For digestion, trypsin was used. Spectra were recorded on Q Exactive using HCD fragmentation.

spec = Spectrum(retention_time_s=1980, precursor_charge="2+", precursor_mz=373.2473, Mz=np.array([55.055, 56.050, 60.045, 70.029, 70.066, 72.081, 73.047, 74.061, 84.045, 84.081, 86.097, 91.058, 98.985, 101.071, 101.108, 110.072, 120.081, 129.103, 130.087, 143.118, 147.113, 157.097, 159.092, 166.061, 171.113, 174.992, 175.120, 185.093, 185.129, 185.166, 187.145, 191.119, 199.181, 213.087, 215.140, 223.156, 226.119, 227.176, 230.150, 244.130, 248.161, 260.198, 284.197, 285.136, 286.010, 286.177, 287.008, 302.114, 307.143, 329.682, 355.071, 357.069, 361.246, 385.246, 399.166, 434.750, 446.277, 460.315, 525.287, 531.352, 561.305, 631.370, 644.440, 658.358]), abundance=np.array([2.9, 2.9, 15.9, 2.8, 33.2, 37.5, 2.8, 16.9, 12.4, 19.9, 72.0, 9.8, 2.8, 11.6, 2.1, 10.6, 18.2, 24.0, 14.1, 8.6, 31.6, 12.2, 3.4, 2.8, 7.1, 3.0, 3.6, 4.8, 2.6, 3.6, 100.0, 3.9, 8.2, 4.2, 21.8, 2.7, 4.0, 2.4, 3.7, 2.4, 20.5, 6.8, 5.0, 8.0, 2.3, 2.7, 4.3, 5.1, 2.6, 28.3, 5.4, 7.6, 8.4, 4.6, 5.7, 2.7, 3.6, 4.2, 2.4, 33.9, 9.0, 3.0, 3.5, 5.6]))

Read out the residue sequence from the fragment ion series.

Precursor at m/z 373.2473 and 2+, hence neutral mass 744.480 Da.

y series from the C-terminal end, starting value H2O + H+ (19.018):
y1 147.113: +128.095 = K
y2 248.161: +101.048 = T
y3 361.246: +113.085 = L/I
y4 460.315: +99.069 = V
y5 531.352: +71.037 = A
y6 644.440: +113.088 = L/I
Step from the last y ion to MH+: 101.05 = T

b ions read from the N-terminal end; the starting point is a proton (1.007):
b2 215.140: +214.133 = perhaps L/I + T (order unknown)
b3 286.177: +71.037 = A
b4 385.246: +99.069 = V
How far from the last b ion to MH+ minus water? 342.23 = a stretch of undetermined residues

The spectrum is assigned to TLAVITK, calculated mass 744.475 Da. The steps do not tell L from I, so the letters chosen there are not shown by the ladders.

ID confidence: very strong
Annotation: a2 187.145 | imm L/I 86.097 | imm V 72.081 | y5 531.352 | y1 147.113 | y1-H2O 129.103 | b2 215.140 | y2 248.161 | imm K-NH3 84.081 | a1 74.061 | y1-NH3 130.087 | internal AV-CO 143.118 | y3 361.246 | internal AV 171.113 | internal LAV 284.197 | b4 385.246 | y4 460.315 | y2-H2O 230.150 | y6 644.440 | b3 286.177 | internal LA 185.129 | imm K 101.108